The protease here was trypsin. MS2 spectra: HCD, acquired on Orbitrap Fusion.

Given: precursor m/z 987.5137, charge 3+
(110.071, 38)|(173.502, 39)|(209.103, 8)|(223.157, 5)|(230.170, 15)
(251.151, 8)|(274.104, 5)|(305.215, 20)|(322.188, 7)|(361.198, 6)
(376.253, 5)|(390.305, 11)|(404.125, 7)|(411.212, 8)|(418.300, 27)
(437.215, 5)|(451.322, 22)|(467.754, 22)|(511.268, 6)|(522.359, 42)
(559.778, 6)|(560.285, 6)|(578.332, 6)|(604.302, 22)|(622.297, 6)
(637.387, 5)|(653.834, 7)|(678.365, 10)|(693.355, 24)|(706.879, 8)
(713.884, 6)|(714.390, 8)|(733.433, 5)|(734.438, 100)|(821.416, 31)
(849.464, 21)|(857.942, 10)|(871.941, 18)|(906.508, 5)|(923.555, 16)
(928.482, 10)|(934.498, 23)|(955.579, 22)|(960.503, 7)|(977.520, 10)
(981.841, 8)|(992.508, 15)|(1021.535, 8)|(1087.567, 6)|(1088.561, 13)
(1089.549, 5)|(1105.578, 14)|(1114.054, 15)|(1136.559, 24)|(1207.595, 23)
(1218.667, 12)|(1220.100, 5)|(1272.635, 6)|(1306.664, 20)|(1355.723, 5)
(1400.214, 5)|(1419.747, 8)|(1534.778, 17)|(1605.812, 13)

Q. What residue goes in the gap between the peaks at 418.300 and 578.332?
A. Subtraction gives 160.032, which matches the residue mass of cysteine (C) with carbamidomethylation (160.031).

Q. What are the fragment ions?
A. {"y1 +K(+304.21)": 451.32, "y2 +A": 522.36, "y3 +D": 637.39, "y4 +P": 734.44, "y5 +D": 849.46, "y6 +Q": 977.52, "y7 +Q": 1105.58, "y8 +L": 1218.67, "y9 +H": 1355.72, "y9++": 678.37, "y10++ +A": 713.88, "b1 +(+304.21)-I": 418.30, "b2 +C(+57.02)": 578.33, "b3 +D": 693.36, "b4 +Q": 821.42, "b5 +I": 934.50, "b6 +S": 1021.54, "b7 +D": 1136.56, "b8 +A": 1207.60, "b9 +V": 1306.66, "b10 +L": 1419.75, "b11 +D": 1534.78, "b12 +A": 1605.81, "b13++ +H": 871.94, "b14++ +L": 928.48, "b15++ +Q": 992.51, "b17++ +QD": 1114.05, "b19++ +PD": 1220.10, "y6-NH3": 960.50, "y7-H2O": 1087.57, "y7-NH3": 1088.56, "a1": 390.31, "a5": 906.51, "prec-NH3+++": 981.84, "int AH": 209.10, "int HL-CO": 223.16, "int HL": 251.15, "int SDA": 274.10, "int AHL": 322.19, "int C(+57.02)DQ": 404.13, "int LDAH": 437.22, "immonium H": 110.07, "cleaved tag": 305.22, "y10++ isotope": 714.39}

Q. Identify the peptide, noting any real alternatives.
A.
1. (+304.21)-IC(+57.02)DQISDAVLDAHLQQDPDAK(+304.21) (99%)